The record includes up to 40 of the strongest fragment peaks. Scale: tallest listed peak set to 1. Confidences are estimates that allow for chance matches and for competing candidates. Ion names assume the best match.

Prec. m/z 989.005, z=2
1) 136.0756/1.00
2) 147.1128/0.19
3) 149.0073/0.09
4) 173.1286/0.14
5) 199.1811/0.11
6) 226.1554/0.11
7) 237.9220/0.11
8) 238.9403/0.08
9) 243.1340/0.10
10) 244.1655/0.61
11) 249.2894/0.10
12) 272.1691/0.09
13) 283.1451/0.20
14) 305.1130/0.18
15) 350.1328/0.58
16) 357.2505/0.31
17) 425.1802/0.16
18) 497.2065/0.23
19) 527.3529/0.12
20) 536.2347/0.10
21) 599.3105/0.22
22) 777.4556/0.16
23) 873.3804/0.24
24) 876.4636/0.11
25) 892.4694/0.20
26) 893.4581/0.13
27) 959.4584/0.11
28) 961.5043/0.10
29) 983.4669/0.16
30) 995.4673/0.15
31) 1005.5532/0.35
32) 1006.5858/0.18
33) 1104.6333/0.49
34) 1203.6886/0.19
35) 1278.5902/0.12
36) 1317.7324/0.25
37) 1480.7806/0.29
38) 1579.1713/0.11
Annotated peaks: 147.1128 y1 +K, 244.1655 y2 +P, 357.2505 y3 +L, 527.3529 y5 +GI, 777.4556 y7 +SY, 892.4694 y8 +D, 1005.5532 y9 +L, 1104.6333 y10 +V, 1203.6886 y11 +V, 1317.7324 y12 +N, 1480.7806 y13 +Y, 350.1328 b3 +DAY, 497.2065 b4 +F, 873.3804 b7 +YNV, 226.1554 y2-H2O, 425.1802 int(FYN), 136.0756 imm. Y
Possible identities:
1. DAYFYNVVLDSYGILPK, probability 99%
Matched intensity: 67%
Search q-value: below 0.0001
Source protein: AppA (BATR1942_03325, A0ABM5LVI0)
Position in protein: 167-183
Taxon: Bacillus atrophaeus
Neutral mass: 1975.995 Da
Order not fixed by the main ion series: D1-Y3, S11-Y12, G13-I14

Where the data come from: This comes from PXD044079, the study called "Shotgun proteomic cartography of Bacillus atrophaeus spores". Sampled organism(s): Bacillus atrophaeus ATCC 9372. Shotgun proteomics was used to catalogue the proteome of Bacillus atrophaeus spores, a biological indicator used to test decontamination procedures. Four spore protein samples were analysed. Digested with trypsin. Data acquired on Q Exactive HF.